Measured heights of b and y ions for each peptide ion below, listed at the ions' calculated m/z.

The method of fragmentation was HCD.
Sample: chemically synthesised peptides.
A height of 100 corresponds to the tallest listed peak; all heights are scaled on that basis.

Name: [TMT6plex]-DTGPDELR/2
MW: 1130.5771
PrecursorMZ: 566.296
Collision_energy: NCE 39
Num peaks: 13
175.119 59 y1
288.203 100 y2
345.197 36 b1
417.246 57 y3
446.245 11 b2
503.266 24 b3
600.319 2 b4
629.325 4 y5
686.347 8 y6
715.346 64 b5
787.394 30 y7
844.389 46 b6
957.473 7 b7

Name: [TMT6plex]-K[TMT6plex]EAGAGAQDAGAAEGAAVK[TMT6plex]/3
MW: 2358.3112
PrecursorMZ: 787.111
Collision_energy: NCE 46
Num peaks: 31
294.218 4 b1^2+
358.739 16 b2^2+
376.276 65 y1
394.258 13 b3^2+
422.768 21 b4^2+
458.287 21 b5^2+
475.344 31 y2
486.798 46 b6^2+
522.316 23 b7^2+
546.381 23 y3
586.345 21 b8^2+
587.428 13 b1
617.418 8 y4
643.859 100 b9^2+
674.440 23 y5
679.377 13 b10^2+
707.888 19 b11^2+
716.471 10 b2
743.407 5 b12^2+
787.508 6 b3
803.482 9 y6
844.529 10 b4
874.520 6 y7
915.566 7 b5
945.557 2 y8
972.588 9 b6
1002.578 1 y9
1043.625 7 b7
1073.615 2 y10
1171.684 2 b8
1286.710 3 b9

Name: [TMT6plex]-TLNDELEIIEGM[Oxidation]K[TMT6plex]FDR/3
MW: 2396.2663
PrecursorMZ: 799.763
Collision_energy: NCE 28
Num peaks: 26
175.119 100 y1
290.146 3 y2
331.218 12 b1
397.740 5 y4^2+
437.214 4 y3
444.302 7 b2
471.257 3 y5^2+
499.768 46 y6^2+
558.345 3 b3
564.289 3 y7^2+
620.831 5 y8^2+
673.372 24 b4
677.374 22 y9^2+
741.895 4 y10^2+
802.414 17 b5
862.958 17 y12^2+
915.498 5 b6
920.472 3 y13^2+
977.493 3 y14^2+
998.529 3 y6
1034.035 4 y15^2+
1044.541 17 b7
1112.085 36 b15^2+
1127.572 3 y7
1157.625 4 b8
1399.752 4 b10

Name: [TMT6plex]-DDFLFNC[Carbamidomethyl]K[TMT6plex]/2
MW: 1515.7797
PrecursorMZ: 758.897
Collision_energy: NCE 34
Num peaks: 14
345.197 32 b1
376.276 24 y1
460.224 100 b2
536.306 27 y2
607.292 40 b3
650.349 39 y3
720.377 42 b4
797.418 40 y4
867.445 24 b5
910.502 16 y5
981.488 12 b6
1057.570 27 y6
1141.519 4 b7
1172.597 10 y7

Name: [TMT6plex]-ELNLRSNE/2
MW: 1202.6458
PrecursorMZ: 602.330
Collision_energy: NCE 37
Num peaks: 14
148.060 8 y1
262.103 12 y2
349.135 8 y3
359.213 53 b1
428.266 60 b5^2+
471.782 13 b6^2+
472.297 36 b2
505.237 7 y4
528.804 44 b7^2+
586.340 100 b3
618.321 10 y5
699.424 39 b4
732.363 16 y6
845.448 42 y7

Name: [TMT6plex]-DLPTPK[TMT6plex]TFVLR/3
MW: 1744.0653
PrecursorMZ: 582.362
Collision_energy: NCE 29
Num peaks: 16
175.119 81 y1
288.203 4 y2
345.197 56 b1
458.281 39 b2
534.340 5 y4
545.353 39 y7^2+
555.850 34 b6^2+
595.877 9 y8^2+
606.374 23 b7^2+
635.388 8 y5
644.403 89 y9^2+
656.382 16 b4
679.908 36 b8^2+
700.945 97 y10^2+
729.442 84 b9^2+
785.984 100 b10^2+

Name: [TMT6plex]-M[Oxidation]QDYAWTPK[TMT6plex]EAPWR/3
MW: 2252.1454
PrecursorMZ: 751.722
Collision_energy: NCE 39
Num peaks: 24
175.119 97 y1
361.198 7 y2
377.206 10 b1
458.251 36 y3
505.264 3 b2
508.298 3 y6^2+
529.288 100 y4
556.824 100 y7^2+
607.348 25 y8^2+
620.291 24 b3
658.331 14 y5
700.388 15 y9^2+
735.906 14 y10^2+
783.354 11 b4
817.438 43 y11^2+
854.392 21 b5
874.952 6 y12^2+
898.458 3 b11^2+
938.981 8 y13^2+
1015.589 7 y6
1112.641 49 y7
1213.689 12 y8
1399.768 7 y9
1470.806 4 y10

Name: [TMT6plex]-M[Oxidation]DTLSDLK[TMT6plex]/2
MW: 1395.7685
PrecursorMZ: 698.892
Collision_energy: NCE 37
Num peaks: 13
376.276 34 y1
377.206 6 b1
489.360 100 y2
492.233 9 b2
593.280 4 b3
604.387 13 y3
691.419 33 y4
706.364 2 b4
793.396 2 b5
804.503 27 y5
905.551 35 y6
908.423 9 b6
1020.577 20 y7

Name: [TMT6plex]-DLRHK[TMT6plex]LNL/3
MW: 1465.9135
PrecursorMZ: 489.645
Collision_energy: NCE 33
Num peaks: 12
132.102 1 y1
246.145 2 y2
307.695 9 b3^2+
345.197 62 b1
359.229 1 y3
376.224 7 b4^2+
427.276 2 y5^2+
458.281 3 b2
505.327 19 y6^2+
561.869 100 y7^2+
716.487 2 y4
853.546 3 y5

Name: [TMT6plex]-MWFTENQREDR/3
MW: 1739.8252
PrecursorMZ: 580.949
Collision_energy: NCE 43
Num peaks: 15
175.119 100 y1
290.146 41 y2
352.178 3 y5^2+
361.211 79 b1
409.199 14 y6^2+
419.188 17 y3
473.720 3 y7^2+
524.244 4 y8^2+
547.290 59 b2
597.779 4 y9^2+
690.818 9 y10^2+
694.358 29 b3
783.864 3 b10^2+
795.406 8 b4
924.449 5 b5

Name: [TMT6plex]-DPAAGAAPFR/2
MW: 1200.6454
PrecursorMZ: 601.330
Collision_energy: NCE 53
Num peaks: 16
175.119 61 y1
322.187 4 y2
345.197 100 b1
419.240 13 y3
442.250 13 b2
490.277 5 y4
513.287 26 b3
561.314 2 y5
584.324 14 b4
618.336 3 y6
641.346 35 b5
689.373 2 y7
712.383 10 b6
760.410 2 y8
783.420 1 b7
857.463 13 y9

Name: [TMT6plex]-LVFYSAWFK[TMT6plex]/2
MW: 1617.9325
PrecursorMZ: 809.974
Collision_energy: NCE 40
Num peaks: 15
343.254 100 b1
376.276 43 y1
442.323 67 b2
523.344 37 y2
589.391 40 b3
709.423 26 y3
752.454 18 b4
780.461 12 y4
839.486 22 b5
867.493 17 y5
910.524 15 b6
1030.556 9 y6
1096.603 5 b7
1177.624 9 y7
1276.693 5 y8